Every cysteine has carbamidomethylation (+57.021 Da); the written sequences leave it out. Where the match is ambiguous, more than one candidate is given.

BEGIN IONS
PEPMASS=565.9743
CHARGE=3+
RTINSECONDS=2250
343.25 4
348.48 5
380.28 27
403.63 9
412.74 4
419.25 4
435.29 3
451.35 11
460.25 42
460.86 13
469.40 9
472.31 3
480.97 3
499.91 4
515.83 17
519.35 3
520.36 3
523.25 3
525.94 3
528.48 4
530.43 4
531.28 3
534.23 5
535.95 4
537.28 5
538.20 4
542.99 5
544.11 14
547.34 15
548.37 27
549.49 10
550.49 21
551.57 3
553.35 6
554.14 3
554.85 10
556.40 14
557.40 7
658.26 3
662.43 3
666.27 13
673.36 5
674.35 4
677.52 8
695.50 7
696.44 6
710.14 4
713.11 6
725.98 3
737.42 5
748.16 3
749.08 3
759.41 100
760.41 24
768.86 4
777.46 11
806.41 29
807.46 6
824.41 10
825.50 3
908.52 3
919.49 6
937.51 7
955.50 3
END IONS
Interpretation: AAEAPLLASLPDGALMR, secure
Mods: none
Formula: C74H126N20O23S
Explained intensity: 57%
Backbone bonds with an ion: 9 of 16
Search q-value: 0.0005
Protein match: Bifunctional NAD(P)H-hydrate repair enzyme Nnr (nnr, P9WF11)
Residues: 12-28
Protein's organism: Mycobacterium tuberculosis
Observed mass: 1694.901 Da
Identified fragments:
b4 343.25
y7^2 380.28
b9-H2O^2 403.63
b9^2 412.74
y3 419.25
b10-H2O^2 460.25
b10^2 469.40
y10^2 515.83
y5 547.34
b6 553.35
b7 666.27
b8 737.42
y7 759.41
y7 M+1 760.41
y15^2 777.46
b9-H2O 806.41
b9-H2O M+1 807.46
b9 824.41
b9 M+1 825.50
b10-H2O 919.49
b10 937.51

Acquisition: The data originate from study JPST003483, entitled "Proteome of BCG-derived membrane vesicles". The specimen is from Mycobacterium tuberculosis variant bovis BCG. The proteomes of membrane vesicles (extracellular vesicles) from Mycobacterium bovis BCG were compared between two culture conditions: static culture in Sauton's medium, used for vaccine production, and planktonic culture in Mueller-Hinton II broth. Two samples came from each condition. Experimental condition: strain: BCG; material: membrane vesicles; extract: SDS-PAGE in-gel tryptic digest. The digestion used trypsin. Instrument of acquisition: LTQ Orbitrap Velos Pro. Expect fragment mass errors of up to 0.5 m/z.